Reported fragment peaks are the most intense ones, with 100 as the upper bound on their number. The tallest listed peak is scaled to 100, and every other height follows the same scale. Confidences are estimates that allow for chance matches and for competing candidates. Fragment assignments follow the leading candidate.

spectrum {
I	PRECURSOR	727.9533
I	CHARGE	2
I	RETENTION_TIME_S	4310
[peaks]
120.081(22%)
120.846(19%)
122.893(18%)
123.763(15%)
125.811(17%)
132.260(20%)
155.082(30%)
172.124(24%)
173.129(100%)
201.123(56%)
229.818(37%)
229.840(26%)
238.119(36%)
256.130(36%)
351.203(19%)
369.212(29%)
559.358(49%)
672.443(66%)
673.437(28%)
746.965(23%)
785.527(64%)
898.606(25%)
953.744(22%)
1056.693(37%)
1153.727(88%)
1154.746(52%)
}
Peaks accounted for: y5 = 559.358, y6 +I = 672.443, y7 +L = 785.527, y8 +I = 898.606, y10 +GT = 1056.693, y11 +P = 1153.727, b2 +SI = 201.123, a2 = 173.129, int. PG = 155.082, int. TPG-H2O = 238.119, int. TPG = 256.130, int. ITPG = 369.212
Proposed peptides:
- SITPGTILIILTGR [0.99]
Modifications: none | Elemental formula: C66H119N17O19 | Calculated monoisotopic mass: 1453.8868 Da | Precursor mass error: +3.6 ppm | Explained intensity: 64% | From protein: Large ribosomal subunit protein eL6 (RPL6, Q02878) | Species: Homo sapiens | Observed mass: 1453.892 Da

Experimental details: The sample material stems from Homo sapiens. The study examines how the glycosyltransferase MGAT1 controls CD73 glycosylation, dimerization and membrane translocation, driving immune evasion in triple-negative breast cancer. For the proteomics, Flag-tagged MGAT1 and its binding partners were immunopurified from MDA-MB-468 cells, with wild-type cells as the control, and identified by LC-MS/MS. The protease used was trypsin. Instrument used: Q Exactive Plus. Fragmentation used: HCD.